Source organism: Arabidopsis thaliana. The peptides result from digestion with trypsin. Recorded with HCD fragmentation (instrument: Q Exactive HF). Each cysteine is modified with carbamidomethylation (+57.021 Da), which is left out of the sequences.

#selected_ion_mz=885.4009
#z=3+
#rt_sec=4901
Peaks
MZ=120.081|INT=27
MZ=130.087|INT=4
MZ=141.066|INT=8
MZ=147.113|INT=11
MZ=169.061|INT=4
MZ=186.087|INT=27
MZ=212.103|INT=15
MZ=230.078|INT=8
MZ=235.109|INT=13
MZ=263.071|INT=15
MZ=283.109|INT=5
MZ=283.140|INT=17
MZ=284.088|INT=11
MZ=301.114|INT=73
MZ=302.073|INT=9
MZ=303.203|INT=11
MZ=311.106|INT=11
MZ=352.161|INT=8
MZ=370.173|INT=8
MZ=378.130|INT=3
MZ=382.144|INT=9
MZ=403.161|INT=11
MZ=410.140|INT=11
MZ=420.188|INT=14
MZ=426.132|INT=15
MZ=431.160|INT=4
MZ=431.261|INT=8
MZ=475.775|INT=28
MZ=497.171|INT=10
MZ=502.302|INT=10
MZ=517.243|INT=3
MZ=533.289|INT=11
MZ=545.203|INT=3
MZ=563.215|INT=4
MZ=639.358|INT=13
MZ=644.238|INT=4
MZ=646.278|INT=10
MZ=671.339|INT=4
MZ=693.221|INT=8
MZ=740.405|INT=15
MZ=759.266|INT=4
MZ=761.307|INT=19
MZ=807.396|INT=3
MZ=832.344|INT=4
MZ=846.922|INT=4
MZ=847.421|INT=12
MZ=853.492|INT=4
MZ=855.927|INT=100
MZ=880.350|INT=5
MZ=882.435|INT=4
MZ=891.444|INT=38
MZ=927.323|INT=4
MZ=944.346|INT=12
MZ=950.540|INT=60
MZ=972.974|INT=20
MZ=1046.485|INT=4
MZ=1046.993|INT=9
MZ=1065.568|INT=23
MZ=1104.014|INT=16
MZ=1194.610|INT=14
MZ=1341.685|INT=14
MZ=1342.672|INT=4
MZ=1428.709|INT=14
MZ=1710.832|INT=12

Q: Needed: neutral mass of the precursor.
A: Take the m/z, subtract 1.00728, multiply what remains by 3, and you get 2653.181 Da.

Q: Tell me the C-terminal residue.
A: K (lysine).

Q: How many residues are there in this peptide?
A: Peptide length = 24 residues.

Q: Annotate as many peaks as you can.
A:
| m/z | ion |
|---|---|
| 147.113 | y1 |
| 303.203 | y3 |
| 431.261 | y4 |
| 502.302 | y5 |
| 639.358 | y6 |
| 740.405 | y7 |
| 853.492 | y8 |
| 950.540 | y9 |
| 475.775 | y9++ |
| 1065.568 | y10 |
| 533.289 | y10++ |
| 1194.610 | y11 |
| 1341.685 | y12 |
| 671.339 | y12++ |
| 1428.709 | y13 |
| 807.396 | y15++ |
| 1710.832 | y16 |
| 855.927 | y16++ |
| 891.444 | y17++ |
| 972.974 | y18++ |
| 1046.485 | y19++ |
| 1104.014 | y20++ |
| 186.087 | b2 |
| 301.114 | b3 |
| 563.215 | b5 |
| 944.346 | b8 |
| 130.087 | y1-NH3 |
| 846.922 | y16-H2O++ |
| 847.421 | y16-NH3++ |
| 882.435 | y17-H2O++ |
| 169.061 | b2-NH3 |
| 284.088 | b3-NH3 |
| 431.160 | b4-NH3 |
| 545.203 | b5-H2O |
| 693.221 | b6-NH3 |
| 880.350 | b8-CH4SO |
| 927.323 | b8-NH3 |
| 212.103 | internal-PN |
| 230.078 | internal-ND |
| 235.109 | internal-YA |
| 263.071 | internal-DM(+15.99) |
| 283.109 | internal-M(+15.99)Y-CO |
| 283.140 | internal-APN |
| 311.106 | internal-M(+15.99)Y |
| 370.173 | internal-PNAS |
| 378.130 | internal-DFD |
| 382.144 | internal-M(+15.99)YA |
| 410.140 | internal-FDM(+15.99) |
| 420.188 | internal-NASF |
| 426.132 | internal-DM(+15.99)Y |
| 497.171 | internal-DM(+15.99)YA |
| 517.243 | internal-PNASF |
| 120.081 | imm F |
| 1046.993 | y19++ M+1 |

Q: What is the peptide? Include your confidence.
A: ANDFDM(+15.99)YAPNASFEDPLTHAQGVK
Confidence in the match: firm, 99%
Competing matches: none found

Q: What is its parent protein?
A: Nuclear transport factor 2 (NTF2) family protein (MUK11.15, Q9FMC7), residues 39 to 62.

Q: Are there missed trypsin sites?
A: Count: 0.

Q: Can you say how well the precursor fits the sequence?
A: The m/z calculates to 885.3991, so the error is +2.0 ppm.